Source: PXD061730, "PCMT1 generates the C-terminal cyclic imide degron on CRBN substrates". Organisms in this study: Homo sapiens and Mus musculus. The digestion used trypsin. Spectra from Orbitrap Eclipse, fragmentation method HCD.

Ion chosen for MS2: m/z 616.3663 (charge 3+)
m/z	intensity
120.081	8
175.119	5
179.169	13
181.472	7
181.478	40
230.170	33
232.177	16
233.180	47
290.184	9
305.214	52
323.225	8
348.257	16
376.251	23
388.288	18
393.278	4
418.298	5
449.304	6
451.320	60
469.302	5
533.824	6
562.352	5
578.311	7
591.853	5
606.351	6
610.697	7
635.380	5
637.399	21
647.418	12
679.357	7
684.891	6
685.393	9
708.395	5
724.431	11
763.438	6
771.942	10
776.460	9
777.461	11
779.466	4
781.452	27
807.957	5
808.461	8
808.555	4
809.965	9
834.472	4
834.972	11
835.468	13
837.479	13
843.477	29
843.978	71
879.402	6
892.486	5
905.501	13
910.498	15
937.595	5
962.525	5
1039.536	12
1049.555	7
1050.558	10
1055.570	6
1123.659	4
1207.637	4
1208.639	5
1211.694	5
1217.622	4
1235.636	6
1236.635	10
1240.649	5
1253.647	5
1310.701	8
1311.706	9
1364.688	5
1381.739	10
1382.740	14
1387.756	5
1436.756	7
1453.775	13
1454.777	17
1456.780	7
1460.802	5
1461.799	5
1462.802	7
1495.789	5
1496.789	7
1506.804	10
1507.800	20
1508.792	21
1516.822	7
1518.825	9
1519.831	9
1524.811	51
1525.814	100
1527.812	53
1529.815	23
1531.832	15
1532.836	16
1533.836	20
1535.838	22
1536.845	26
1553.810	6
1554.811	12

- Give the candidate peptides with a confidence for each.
  #1 [+304.2071]-AK[+304.2071]EEGSWK[+304.2071], 0.99

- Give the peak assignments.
  intact tag 305.214
a1+ 348.257
b1+ 376.251
y1+ 451.320
b3++ 469.302
b4++ 533.824
y2+ 637.399
y3+ 724.431
y4-H2O+ 763.438
y4+ 781.452
b2+ 808.555
y5-H2O+ 892.486
y5+ 910.498
b3+ 937.595
y6+ 1039.536
b5+ 1123.659

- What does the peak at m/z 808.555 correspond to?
  Ion: b2+. m/z: 808.555. Corresponds to the first 2 residues (AK), charge 1+.

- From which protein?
  Sodium/potassium-transporting ATPase subunit beta-1 (ATP1B1, P05026, Homo sapiens), residues 6 to 13; the same sequence is also encoded elsewhere (other genes: 1).

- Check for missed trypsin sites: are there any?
  Uncut after K2; total 1.